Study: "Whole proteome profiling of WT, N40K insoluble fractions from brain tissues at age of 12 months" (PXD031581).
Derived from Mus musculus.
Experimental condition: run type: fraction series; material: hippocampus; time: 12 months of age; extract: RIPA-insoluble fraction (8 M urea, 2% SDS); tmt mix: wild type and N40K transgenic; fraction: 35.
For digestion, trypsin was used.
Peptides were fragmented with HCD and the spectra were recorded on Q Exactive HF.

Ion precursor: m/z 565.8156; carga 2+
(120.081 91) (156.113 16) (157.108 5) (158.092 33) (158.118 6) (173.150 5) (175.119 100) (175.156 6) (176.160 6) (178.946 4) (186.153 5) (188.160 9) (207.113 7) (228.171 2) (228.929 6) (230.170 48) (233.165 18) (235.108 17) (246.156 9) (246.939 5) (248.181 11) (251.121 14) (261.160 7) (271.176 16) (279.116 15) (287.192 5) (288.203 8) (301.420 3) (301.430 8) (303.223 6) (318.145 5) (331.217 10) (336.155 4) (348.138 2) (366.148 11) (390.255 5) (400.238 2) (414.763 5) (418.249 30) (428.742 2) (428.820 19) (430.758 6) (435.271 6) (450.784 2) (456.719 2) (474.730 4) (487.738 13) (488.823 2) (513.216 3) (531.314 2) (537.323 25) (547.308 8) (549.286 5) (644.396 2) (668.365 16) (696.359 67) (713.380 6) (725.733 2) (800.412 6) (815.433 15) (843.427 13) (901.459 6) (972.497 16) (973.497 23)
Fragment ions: [(175.119, "y1 +R"), (288.203, "y2 +L"), (435.271, "y3 +F"), (713.380, "y5 +FM"), (800.412, "y6 +S"), (331.217, "b1 +[+229.1629]-T"), (418.249, "b2 +S"), (696.359, "b4 +FM"), (843.427, "b5 +F"), (157.108, "y1-H2O"), (158.092, "y1-NH3"), (271.176, "y2-NH3"), (549.286, "y4-NH3"), (400.238, "b2-H2O"), (547.308, "b3-H2O"), (303.223, "a1"), (390.255, "a2"), (537.323, "a3"), (668.365, "a4"), (815.433, "a5"), (207.113, "int SF-CO"), (233.165, "int FL-CO"), (235.108, "int SF"), (251.121, "int FM-CO"), (261.160, "int FL"), (279.116, "int FM"), (348.138, "int SFM-H2O"), (366.148, "int SFM"), (513.216, "int SFMF"), (120.081, "imm(F)"), (230.170, "intact tag")]
What it could be:
#1 [+229.1629]-TSFMFLR - 95%
Modified residues: a TMT 6/10/11-plex tag on the N-terminus
Matched intensity: 73%
Bond coverage: 5 of 6
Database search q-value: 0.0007
Organism: Mus musculus
Measured neutral mass: 1129.617 Da